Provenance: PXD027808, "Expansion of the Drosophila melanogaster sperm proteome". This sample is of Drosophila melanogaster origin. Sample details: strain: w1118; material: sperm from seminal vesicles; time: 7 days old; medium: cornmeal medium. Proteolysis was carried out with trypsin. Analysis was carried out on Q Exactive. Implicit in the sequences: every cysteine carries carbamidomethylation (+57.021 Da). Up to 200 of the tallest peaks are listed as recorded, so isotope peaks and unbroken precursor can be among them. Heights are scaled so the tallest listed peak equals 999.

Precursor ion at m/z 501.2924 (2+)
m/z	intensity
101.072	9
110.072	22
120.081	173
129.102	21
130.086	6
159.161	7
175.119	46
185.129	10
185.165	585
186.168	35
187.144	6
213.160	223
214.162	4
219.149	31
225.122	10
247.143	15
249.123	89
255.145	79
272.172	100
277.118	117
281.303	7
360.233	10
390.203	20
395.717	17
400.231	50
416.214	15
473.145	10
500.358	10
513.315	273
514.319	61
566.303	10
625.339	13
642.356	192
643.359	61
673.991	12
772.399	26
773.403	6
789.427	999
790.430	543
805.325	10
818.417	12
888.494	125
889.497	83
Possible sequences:
1. IVFELQPR - 99%
Mods: none
Mass error: -0.3 ppm
Intensity explained: 95%
Backbone bonds with an ion: 7 of 7
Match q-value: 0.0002
Protein: Male fertility factor kl5 (kl-5, Q5LJN5)
Protein positions: 4270-4277
Assigned peaks: 175.12 -> y1+; 272.17 -> y2+; 400.23 -> y3+; 513.32 -> y4+; 642.36 -> y5+; 789.43 -> y6+; 888.49 -> y7+; 213.16 -> b2+; 360.23 -> b3+; 255.15 -> y2-NH3+; 772.40 -> y6-NH3+; 185.17 -> a2+; 219.15 -> internal-VF-CO; 247.14 -> internal-VF; 249.12 -> internal-FE-CO; 277.12 -> internal-FE; 390.20 -> internal-FEL; 101.07 -> imm(Q); 120.08 -> imm(F); 186.17 -> a2+ 13C; 214.16 -> b2+ 13C; 514.32 -> y4+ 13C; 643.36 -> y5+ 13C; 773.40 -> y6-NH3+ 13C; 790.43 -> y6+ 13C; 889.50 -> y7+ 13C